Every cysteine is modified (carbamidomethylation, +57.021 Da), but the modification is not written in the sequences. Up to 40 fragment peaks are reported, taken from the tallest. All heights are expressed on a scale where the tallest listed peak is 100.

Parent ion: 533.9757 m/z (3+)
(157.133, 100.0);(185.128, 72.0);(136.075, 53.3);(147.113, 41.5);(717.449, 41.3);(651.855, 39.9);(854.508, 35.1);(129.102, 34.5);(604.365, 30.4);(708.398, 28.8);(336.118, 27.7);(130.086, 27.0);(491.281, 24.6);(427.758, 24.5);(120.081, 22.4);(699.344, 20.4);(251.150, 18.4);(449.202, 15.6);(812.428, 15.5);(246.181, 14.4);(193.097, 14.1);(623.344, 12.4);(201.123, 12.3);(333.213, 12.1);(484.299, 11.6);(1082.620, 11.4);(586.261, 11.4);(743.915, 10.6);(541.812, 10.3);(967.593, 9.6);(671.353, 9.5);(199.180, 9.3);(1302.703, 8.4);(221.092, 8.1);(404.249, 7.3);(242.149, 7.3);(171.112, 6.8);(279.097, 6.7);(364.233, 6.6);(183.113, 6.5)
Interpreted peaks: 147.113 y1 +K | 246.181 y2 +V | 333.213 y3 +S | 404.249 y4 +A | 491.281 y5 +S | 604.365 y6 +L | 717.449 y7 +L | 854.508 y8 +H | 427.758 y8(2+) | 967.593 y9 +L | 484.299 y9(2+) | 1082.620 y10 +D | 541.812 y10(2+) | 623.344 y11(2+) +Y | 1302.703 y12 +G | 651.855 y12(2+) | 708.398 y13(2+) +L | 743.915 y14(2+) +A | 185.128 b2 +LA | 129.102 y1-H2O | 130.086 y1-NH3 | 157.133 a2 | 171.112 internal LG | 183.113 internal LS-H2O | 193.097 internal GY-CO | 201.123 internal LS | 221.092 internal GY | 242.149 internal ALG | 251.150 internal LH | 279.097 internal YD | 336.118 internal GYD | 364.233 internal LHL | 449.202 internal LGYD | 136.075 immonium Y
Leading candidate: LALGYDLHLLSASVK
ID confidence: 99%
Modified residues: none | Calculated mass: 1598.9032 Da | Precursor error: +1.3 ppm | Intensity explained: 90% | Backbone bonds with an ion: 14 of 14 | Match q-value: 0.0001 | From protein: FAD dependent pyridine nucleotide-disulfide oxidoreductase family protein (Cst_c24490, L7VRY4) | Protein positions: 133-147 | Species: Thermoclostridium stercorarium | Observed mass: 1598.905 Da

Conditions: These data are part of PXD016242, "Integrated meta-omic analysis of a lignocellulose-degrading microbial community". The sample: organism: SEM1b microbial consortium (Ruminiclostridium thermocellum, Coprothermobacter proteolyticus, Methanothermobacter thermautotrophicus and others); material: cells from culture; medium: spruce cellulose medium; time: 18 h. Protein cleavage by trypsin. Acquisition: HCD on Q Exactive.